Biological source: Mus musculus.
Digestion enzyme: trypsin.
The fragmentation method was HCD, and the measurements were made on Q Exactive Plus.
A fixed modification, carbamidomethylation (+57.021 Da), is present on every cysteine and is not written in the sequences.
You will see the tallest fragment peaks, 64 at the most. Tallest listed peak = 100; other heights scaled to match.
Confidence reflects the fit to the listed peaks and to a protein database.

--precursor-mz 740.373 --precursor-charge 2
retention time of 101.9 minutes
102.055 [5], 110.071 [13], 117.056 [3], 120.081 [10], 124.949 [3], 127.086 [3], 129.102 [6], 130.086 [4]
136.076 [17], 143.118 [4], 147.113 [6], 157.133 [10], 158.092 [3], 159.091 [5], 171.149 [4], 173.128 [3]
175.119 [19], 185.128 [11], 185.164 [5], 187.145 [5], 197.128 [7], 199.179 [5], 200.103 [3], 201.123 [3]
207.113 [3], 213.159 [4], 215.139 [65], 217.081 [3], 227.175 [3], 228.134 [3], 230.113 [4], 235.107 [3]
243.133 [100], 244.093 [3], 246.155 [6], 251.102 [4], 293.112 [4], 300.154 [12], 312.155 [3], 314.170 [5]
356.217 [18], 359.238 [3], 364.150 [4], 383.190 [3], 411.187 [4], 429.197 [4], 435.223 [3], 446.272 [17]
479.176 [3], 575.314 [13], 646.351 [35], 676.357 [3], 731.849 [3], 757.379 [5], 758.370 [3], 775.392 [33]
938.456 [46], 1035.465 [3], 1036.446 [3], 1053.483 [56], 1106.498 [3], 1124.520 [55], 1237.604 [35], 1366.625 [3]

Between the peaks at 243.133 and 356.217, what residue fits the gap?
Delta = 113.084; match: leucine or isoleucine (L/I) (residue mass 113.084).

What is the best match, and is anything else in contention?
LELADYEAESLAR
ID confidence: 99%

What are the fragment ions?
{"175.119": "y1 +R", "246.155": "y2 +A", "359.238": "y3 +L", "446.272": "y4 +S", "575.314": "y5 +E", "646.351": "y6 +A", "775.392": "y7 +E", "938.456": "y8 +Y", "1053.483": "y9 +D", "1124.520": "y10 +A", "1237.604": "y11 +L", "243.133": "b2 +LE", "356.217": "b3 +L", "158.092": "y1-NH3", "757.379": "y7-H2O", "758.370": "y7-NH3", "1035.465": "y9-H2O", "215.139": "a2", "731.849": "parent-NH3 2+", "157.133": "internal LA-CO", "173.128": "internal SL-CO", "185.128": "internal LA", "201.123": "internal SL", "217.081": "internal ES", "293.112": "internal YE", "300.154": "internal LAD", "314.170": "internal ELA", "364.150": "internal YEA", "429.197": "internal ELAD", "479.176": "internal ADYE", "102.055": "imm(E)", "136.076": "imm(Y)"}

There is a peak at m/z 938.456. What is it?
Ion y8 is the peak at m/z 938.456: the last 8 residues (YEAESLAR), charge 1+.